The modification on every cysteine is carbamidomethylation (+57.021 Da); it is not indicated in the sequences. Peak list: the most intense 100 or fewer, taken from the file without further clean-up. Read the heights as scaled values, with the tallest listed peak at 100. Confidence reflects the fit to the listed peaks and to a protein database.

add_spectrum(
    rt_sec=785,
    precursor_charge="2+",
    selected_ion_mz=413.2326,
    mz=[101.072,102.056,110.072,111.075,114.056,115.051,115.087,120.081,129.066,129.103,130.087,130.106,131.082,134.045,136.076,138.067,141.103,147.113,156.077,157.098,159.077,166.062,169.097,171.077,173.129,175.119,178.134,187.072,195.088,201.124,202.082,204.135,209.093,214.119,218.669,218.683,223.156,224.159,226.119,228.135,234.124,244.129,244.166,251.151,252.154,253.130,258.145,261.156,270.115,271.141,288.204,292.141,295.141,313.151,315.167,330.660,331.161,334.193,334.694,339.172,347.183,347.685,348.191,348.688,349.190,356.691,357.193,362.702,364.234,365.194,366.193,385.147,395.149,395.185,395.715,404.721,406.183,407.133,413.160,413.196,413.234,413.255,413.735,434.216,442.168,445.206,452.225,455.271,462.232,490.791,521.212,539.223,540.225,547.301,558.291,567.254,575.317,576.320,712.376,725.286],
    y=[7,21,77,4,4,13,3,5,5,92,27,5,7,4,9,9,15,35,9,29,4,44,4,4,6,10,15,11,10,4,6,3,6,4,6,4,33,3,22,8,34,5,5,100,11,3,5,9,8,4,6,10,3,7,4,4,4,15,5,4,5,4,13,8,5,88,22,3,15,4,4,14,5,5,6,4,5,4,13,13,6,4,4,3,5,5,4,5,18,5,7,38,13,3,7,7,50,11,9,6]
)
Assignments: y1 147.113, y2 261.156, y3 348.191, y4 462.232, y5 575.317, y6 712.376, y6++ 356.691, b2 251.151, b3 364.234, y1-H2O 129.103, y1-NH3 130.087, y2-NH3 244.129, y3-NH3 331.161, y4-NH3 445.206, y5-NH3 558.291, b5-H2O 547.301, a2 223.156, prec-NH3++ 404.721, prec++ 413.234, internal NS 202.082, internal LN 228.135, internal LNS 315.167, internal HLN 365.194, internal HLNS 452.225, imm. H 110.072, imm. H iso1 111.075, y1-H2O iso1 130.106, a2 iso1 224.159, b2 iso1 252.154, y6++ iso1 357.193, prec++ iso1 413.735, y5 iso1 576.320
Peptide matches:
* LHLNSNK, 99%
Molecular formula: C35H60N12O11
Precursor mass error: +0.2 ppm
Explained intensity: 54%
Protein match: Leucine-rich repeat neuronal protein 1 (LRRN1, Q6UXK5)

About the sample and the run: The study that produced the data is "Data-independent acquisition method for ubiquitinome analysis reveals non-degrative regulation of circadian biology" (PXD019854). The analysed material came from Homo sapiens. Peptides were produced with trypsin as the protease. The instrument in this experiment was Q Exactive; ions were fragmented by HCD.